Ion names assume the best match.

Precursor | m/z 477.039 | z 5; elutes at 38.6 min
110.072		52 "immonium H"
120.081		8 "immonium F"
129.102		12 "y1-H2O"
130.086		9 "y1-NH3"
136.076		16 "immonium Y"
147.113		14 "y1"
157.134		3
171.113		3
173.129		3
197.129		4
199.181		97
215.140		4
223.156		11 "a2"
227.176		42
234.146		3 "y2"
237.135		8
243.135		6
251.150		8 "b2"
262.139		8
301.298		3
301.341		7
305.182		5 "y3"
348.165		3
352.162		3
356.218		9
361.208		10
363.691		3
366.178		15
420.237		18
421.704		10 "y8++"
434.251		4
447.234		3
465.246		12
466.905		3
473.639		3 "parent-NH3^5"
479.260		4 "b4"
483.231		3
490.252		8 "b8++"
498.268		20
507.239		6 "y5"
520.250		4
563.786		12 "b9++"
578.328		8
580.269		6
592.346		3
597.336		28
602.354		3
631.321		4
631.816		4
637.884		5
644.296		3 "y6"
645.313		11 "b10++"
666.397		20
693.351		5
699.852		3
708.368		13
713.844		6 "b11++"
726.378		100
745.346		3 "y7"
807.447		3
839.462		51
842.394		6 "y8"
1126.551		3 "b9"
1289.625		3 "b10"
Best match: HIVERNTEFYHIPTHSDASK
Est. probability: 99%
Formula: C105H157N31O33 | Calculated monoisotopic mass: 2380.1560 Da | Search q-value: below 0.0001 | Organism: Mus musculus | Precursor neutral mass: 2380.159 Da
Probably co-isolated: ILEVHVDK [z=2] - 227.18 -> b2 | 262.14 -> y2 | 356.22 -> b3 | 361.21 -> y3 | 498.27 -> y4 | 592.35 -> b5 | 597.34 -> y5 | 726.38 -> y6 | 839.46 -> y7

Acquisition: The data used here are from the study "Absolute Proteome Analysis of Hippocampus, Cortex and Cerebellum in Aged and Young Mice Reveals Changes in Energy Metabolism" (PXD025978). organism=Mus musculus. The digest was prepared with trypsin. Mass spectrometer: Q Exactive HF. Fragmentation method: HCD.